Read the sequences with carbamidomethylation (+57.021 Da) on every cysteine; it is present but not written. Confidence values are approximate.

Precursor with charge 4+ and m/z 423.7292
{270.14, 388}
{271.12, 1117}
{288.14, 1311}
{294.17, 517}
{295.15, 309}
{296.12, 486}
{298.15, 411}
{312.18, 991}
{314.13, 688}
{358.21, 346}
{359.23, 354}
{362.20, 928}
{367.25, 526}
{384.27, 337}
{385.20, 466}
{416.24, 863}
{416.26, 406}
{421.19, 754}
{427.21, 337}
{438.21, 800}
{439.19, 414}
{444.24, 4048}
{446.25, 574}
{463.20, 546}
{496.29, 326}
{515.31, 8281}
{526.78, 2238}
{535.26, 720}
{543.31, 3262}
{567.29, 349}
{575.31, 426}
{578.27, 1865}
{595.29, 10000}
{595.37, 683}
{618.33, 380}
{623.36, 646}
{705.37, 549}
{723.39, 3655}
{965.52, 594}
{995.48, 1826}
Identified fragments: b2-H2O at 270.14, b2-NH3 at 271.12, b2 at 288.14, y2-H2O at 294.17, y2-NH3 at 295.15, y5²⁺ at 298.15, y2 at 312.18, int(PSE) at 314.13, a3 at 359.23, y6²⁺ at 362.20, b4-NH3 at 427.21, b4 at 444.24, a5 at 515.31, y9²⁺ at 526.78, b5 at 543.31, y10²⁺ at 575.31, y5-NH3 at 578.27, y5 at 595.29, y6 at 723.39, y8 at 965.52
Proposed sequence: MRVGVPSEIKPGEHR
Match probability: 0.99
Mods: none; Elemental formula: C72H122N24O21S; Calculated monoisotopic mass: 1690.8937 Da; Cleavages seen: 8 of 14; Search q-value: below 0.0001; Protein: Alanine dehydrogenase (CCNA_03689, A0A0H3CC84); Measured neutral mass: 1690.888 Da

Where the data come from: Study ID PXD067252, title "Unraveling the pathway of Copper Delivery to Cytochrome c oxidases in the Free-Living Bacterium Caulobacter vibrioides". The analysed material came from Caulobacter vibrioides NA1000. Sample details: strain: NA1000; material: whole cells. Protease used: trypsin. The mass spectrometer used for acquisition was timsTOF Pro.